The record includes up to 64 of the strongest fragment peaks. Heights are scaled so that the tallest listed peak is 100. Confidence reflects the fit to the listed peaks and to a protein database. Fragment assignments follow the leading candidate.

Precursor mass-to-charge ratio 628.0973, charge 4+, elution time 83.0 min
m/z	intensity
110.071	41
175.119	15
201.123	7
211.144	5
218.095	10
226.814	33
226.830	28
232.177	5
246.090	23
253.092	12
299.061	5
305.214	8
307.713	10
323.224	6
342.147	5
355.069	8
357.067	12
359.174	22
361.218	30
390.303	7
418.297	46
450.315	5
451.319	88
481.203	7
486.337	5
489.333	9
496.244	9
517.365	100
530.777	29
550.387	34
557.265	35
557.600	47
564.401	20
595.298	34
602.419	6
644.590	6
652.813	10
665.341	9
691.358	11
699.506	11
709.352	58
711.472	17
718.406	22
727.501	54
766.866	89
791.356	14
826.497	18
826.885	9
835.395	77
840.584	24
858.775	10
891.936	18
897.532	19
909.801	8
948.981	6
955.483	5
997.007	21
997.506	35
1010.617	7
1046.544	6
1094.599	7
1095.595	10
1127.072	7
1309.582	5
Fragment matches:
- 175.119: y1 +R
- 361.218: y3 +SV
- 791.356: y9
- 530.777: y11^2+ +LR
- 595.298: y12^2+ +E
- 652.813: y13^2+ +D
- 709.352: y14^2+ +I
- 766.866: y15^2+ +D
- 835.395: y16^2+ +H
- 557.265: y16^3+
- 891.936: y17^2+ +I
- 997.007: y19^2+ +PL
- 1046.544: y20^2+ +V
- 418.297: b1 +[+304.2071]-I
- 517.365: b2 +V
- 727.501: b4 +PL
- 840.584: b5 +I
- 826.885: y16-NH3^2+
- 390.303: a1
- 699.506: a4
- 211.144: internal PL
- 253.092: internal HD
- 481.203: internal HDID
- 110.071: imm H
- 305.214: intact tag
- 557.600: y16^3+ M+1
- 997.506: y19^2+ M+1
Call: [+304.2071]-IVPLIHDIDELRGGGGSDSVR, almost certain, 99%
PTMs: a TMTpro tag on the N-terminus
Molecular formula: C102[13C]7H182N30[15N]2O35
Precursor error: -0.8 ppm
Intensity explained: 62%
Neutral mass: 2508.360 Da
Order not shown by the fragments: P3-L4, L11-R12, G13-D18, S19-V20

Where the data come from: The peptides result from digestion with trypsin. Instrument | Orbitrap Fusion Lumos.